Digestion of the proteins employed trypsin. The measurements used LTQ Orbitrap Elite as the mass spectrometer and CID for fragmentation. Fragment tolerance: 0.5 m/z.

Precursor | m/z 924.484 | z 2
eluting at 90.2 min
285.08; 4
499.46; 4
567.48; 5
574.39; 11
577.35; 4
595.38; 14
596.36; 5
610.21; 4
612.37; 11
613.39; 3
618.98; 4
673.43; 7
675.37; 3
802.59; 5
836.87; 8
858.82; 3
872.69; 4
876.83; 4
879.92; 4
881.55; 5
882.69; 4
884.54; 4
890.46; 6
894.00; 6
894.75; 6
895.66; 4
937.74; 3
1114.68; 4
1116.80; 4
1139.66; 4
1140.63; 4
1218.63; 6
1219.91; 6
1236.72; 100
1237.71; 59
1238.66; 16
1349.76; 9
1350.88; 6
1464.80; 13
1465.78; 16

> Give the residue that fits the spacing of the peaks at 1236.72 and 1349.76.
The residue matching the gap of 113.04 is leucine or isoleucine (L/I), residue mass 113.08.

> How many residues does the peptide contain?
Number of residues: 17.

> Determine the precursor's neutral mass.
With 1.00728 as the proton mass, (m/z − 1.00728) × 2 = 1846.953 Da.

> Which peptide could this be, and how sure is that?
1. NLGVDLPSDTYVSQALR (highly likely, 90%)

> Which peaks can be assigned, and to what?
574.39 [y5] | 673.43 [y6] | 1139.66 [y10] | 1236.72 [y11] | 618.98 [y11²⁺] | 1349.76 [y12] | 675.37 [y12²⁺] | 1464.80 [y13] | 285.08 [b3] | 499.46 [b5] | 612.37 [b6] | 1218.63 [y11-H2O] | 595.38 [b6-NH3] | 596.36 [b6-NH3 isotope] | 613.39 [b6 isotope] | 1237.71 [y11 isotope] | 1350.88 [y12 isotope]

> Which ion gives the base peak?
Ion: y11. m/z: 1236.72. Corresponds to the last 11 residues (PSDTYVSQALR), charge 1+.